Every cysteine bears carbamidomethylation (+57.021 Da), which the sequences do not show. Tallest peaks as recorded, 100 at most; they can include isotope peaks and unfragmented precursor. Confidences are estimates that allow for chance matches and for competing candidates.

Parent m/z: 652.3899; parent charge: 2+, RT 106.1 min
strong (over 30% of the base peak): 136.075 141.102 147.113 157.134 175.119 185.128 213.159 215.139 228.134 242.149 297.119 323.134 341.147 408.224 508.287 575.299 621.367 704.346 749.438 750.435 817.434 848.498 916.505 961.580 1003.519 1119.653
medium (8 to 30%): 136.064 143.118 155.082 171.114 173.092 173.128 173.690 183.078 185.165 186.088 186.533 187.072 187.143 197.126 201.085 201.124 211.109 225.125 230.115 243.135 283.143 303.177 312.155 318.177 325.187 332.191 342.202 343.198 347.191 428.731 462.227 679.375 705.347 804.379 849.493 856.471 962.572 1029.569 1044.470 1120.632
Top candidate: LAGTLVQLGYLR
Probability: 0.99
Calculated monoisotopic mass: 1302.7660 Da
Intensity explained: 30%
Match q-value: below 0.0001
Protein match: Transcriptional regulator, IclR-family (Rmet_2652, Q1LJZ9)
Organism: Cupriavidus metallidurans
Neutral mass: 1302.765 Da
Residues whose order the peaks leave open: L1-A2, G9-L11
Peak labels: [(136.075, "imm. Y"), (157.134, "a2"), (175.119, "y1"), (185.128, "b2"), (230.115, "int. AGT"), (242.149, "b3"), (325.187, "b4-H2O"), (343.198, "b4"), (508.287, "y4"), (621.367, "y5"), (749.438, "y6"), (848.498, "y7"), (961.580, "y8"), (1119.653, "y10")]
Probably co-isolated: VQLQTTQGAIVIELDAEK (3+, m/z 652.69): y1 147.113, b2 228.134, y3 347.191, y5 575.299, y6 704.346, y7 817.434

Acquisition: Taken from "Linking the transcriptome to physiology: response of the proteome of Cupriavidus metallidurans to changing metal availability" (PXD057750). The sample was sourced from Cupriavidus metallidurans CH34. The sample: medium: Tris-buffered mineral salt medium with sodium gluconate. Proteins were proteolysed with trypsin. The measurements used Orbitrap Exploris 480 as the mass spectrometer and HCD for fragmentation.